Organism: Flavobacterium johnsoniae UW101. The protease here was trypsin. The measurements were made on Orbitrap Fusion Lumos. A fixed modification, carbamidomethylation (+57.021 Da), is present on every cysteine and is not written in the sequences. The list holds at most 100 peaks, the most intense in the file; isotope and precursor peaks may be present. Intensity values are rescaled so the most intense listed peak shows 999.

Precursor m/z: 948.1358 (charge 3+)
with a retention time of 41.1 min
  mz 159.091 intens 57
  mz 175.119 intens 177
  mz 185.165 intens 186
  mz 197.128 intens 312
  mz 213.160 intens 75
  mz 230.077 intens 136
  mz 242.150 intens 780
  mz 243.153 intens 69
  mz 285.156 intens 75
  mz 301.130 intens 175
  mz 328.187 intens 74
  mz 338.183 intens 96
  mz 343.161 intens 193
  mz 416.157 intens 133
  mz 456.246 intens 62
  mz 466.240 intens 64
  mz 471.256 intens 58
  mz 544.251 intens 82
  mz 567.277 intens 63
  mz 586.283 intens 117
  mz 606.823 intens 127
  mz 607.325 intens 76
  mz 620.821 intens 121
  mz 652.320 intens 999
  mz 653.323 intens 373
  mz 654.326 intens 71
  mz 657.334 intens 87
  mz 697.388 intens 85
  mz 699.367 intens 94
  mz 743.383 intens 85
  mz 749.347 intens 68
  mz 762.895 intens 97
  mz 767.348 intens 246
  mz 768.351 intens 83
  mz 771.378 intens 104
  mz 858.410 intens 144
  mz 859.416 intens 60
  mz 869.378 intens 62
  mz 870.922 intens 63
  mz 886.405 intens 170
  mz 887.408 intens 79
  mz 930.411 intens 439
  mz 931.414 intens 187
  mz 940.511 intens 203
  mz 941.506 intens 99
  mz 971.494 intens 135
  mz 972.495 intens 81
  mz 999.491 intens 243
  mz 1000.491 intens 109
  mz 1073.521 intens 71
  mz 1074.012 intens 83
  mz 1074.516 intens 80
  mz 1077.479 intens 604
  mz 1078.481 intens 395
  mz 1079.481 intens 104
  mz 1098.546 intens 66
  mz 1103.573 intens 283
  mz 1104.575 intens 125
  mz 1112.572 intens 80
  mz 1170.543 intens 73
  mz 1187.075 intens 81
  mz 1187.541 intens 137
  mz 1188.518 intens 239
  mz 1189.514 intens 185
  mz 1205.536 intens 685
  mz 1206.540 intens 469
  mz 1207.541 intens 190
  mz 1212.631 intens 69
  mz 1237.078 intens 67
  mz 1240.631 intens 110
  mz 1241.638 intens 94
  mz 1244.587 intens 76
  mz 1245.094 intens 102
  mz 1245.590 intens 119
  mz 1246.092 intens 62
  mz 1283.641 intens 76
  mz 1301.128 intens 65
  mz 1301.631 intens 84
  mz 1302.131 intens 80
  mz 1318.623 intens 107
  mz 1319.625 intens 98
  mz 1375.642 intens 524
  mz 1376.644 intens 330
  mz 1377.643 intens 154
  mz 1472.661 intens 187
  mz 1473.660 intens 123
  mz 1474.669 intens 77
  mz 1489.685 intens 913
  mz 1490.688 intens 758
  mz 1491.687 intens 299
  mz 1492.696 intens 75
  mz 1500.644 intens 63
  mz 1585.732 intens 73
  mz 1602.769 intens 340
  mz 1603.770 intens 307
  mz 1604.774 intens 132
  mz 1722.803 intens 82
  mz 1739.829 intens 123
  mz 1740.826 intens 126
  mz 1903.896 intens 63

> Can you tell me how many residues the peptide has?
Residues: 23.

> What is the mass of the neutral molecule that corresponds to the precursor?
2841.386 Da, obtained as 3 × (m/z − 1.00728).

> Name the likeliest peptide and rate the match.
AAVIDNLKDYHINGIQFYDWQYR
Confidence in the match: confident

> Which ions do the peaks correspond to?
y1 at 175.119 | y2 at 338.183 | y3 at 466.240 | y4 at 652.320 | y5 at 767.348 | y6 at 930.411 | y7 at 1077.479 | y8 at 1205.536 | y9 at 1318.623 | y10 at 1375.642 | y11 at 1489.685 | y12 at 1602.769 | y13 at 1739.829 | y18(2+) at 1187.075 | y19(2+) at 1244.587 | y20(2+) at 1301.128 | b3 at 242.150 | b7 at 697.388 | b9 at 940.511 | b10 at 1103.573 | b11 at 1240.631 | b11(2+) at 620.821 | b14(2+) at 762.895 | y8-NH3 at 1188.518 | y11-NH3 at 1472.661 | y12-NH3 at 1585.732 | y13-NH3 at 1722.803 | b6-NH3 at 567.277 | a11 at 1212.631 | int. VI-CO at 185.165 | int. VI at 213.160 | int. DN at 230.077 | int. ING at 285.156 | int. YH at 301.130 | int. VID at 328.187 | int. IDN at 343.161 | int. DYH at 416.157 | int. IDNL at 456.246 | int. DNLK at 471.256 | int. KDYH at 544.251 | imm(W) at 159.091 | b3 13C at 243.153 | y4 13C at 653.323 | y4 13C2 at 654.326 | y5 13C at 768.351 | y6 13C at 931.414 | b9 13C at 941.506 | y7 13C at 1078.481 | y7 13C2 at 1079.481 | b10 13C at 1104.575 | y8-NH3 13C at 1189.514 | y8 13C at 1206.540 | y8 13C2 at 1207.541 | b11 13C at 1241.638 | y19(2+) 13C at 1245.094 | y19(2+) 13C2 at 1245.590 | y19(2+) 13C3 at 1246.092 | y20(2+) 13C at 1301.631 | y20(2+) 13C2 at 1302.131 | y9 13C at 1319.625 | y10 13C at 1376.644 | y10 13C2 at 1377.643 | y11-NH3 13C at 1473.660 | y11-NH3 13C2 at 1474.669 | y11 13C at 1490.688 | y11 13C2 at 1491.687 | y11 13C3 at 1492.696 | y12 13C at 1603.770 | y12 13C2 at 1604.774 | y13 13C at 1740.826

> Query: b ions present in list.
b3, b7, b9, b10, b11 and b14.

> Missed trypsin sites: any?
n = 1; after K8.